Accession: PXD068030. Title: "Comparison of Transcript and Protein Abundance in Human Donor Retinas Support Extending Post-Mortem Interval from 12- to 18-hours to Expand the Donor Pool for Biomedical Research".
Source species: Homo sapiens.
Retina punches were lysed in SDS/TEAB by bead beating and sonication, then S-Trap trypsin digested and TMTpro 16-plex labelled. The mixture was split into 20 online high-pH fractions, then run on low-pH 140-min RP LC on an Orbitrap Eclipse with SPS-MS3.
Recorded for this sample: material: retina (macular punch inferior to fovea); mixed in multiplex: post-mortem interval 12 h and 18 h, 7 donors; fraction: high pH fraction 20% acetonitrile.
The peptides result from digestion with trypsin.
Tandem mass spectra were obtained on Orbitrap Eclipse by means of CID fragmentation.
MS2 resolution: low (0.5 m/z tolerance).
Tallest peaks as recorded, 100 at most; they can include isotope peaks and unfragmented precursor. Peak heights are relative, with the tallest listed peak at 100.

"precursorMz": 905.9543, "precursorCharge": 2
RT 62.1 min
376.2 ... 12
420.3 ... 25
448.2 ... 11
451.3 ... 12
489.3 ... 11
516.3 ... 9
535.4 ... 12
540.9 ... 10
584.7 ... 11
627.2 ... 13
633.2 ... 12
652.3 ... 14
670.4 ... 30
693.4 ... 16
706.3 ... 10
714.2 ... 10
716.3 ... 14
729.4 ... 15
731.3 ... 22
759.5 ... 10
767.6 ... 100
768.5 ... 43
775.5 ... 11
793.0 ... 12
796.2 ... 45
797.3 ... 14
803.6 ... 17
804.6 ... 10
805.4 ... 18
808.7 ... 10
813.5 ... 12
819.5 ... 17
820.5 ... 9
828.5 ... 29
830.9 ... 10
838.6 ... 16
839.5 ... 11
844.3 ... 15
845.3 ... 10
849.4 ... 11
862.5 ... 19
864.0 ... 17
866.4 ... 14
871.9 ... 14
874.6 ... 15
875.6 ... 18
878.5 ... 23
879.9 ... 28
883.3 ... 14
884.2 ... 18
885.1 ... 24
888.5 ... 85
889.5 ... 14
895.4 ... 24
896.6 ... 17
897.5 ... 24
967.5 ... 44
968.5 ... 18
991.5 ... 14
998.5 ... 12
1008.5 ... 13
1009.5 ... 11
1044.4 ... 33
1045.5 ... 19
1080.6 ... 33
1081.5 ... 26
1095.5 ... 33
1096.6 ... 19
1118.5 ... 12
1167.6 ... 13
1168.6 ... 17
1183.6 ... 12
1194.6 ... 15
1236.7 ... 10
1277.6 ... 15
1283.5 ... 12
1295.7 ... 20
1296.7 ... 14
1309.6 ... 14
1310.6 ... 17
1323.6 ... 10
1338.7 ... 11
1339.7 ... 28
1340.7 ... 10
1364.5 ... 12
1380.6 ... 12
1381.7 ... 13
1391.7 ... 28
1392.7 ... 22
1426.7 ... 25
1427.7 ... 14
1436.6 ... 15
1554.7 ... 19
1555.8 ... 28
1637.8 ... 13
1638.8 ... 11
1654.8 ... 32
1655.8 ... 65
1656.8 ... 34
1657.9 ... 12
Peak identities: 516.3 y4, 731.3 y6 +SQ, 844.3 y7 +L, 1044.4 y9 +AE, 376.2 b1 +(+304.21)-A, 489.3 b2 +L, 652.3 b3 +Y, 838.6 b5 +DA, 967.5 b6 +E, 1080.6 b7 +L, 1167.6 b8 +S, 1295.7 b9 +Q, 1426.7 b10 +M, 1554.7 b11 +Q, 1655.8 b12 +T, 1277.6 b9-H2O, 1637.8 b12-H2O, 845.3 y7 M+1, 968.5 b6 M+1, 1045.5 y9 M+1, 1081.5 b7 M+1, 1296.7 b9 M+1, 1427.7 b10 M+1, 1656.8 b12 M+1
Interpretation: (+304.21)-ALYDAELSQMQTH (0.99)
PTMs: a TMTpro tag on the N-terminus
Molecular formula: C72[13C]7H124N18[15N]2O26S
Calculated monoisotopic mass: 1809.8892 Da
Error: +2.7 ppm
Intensity explained: 27%
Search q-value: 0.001
Precursor neutral mass: 1809.894 Da
Order not shown by the fragments: none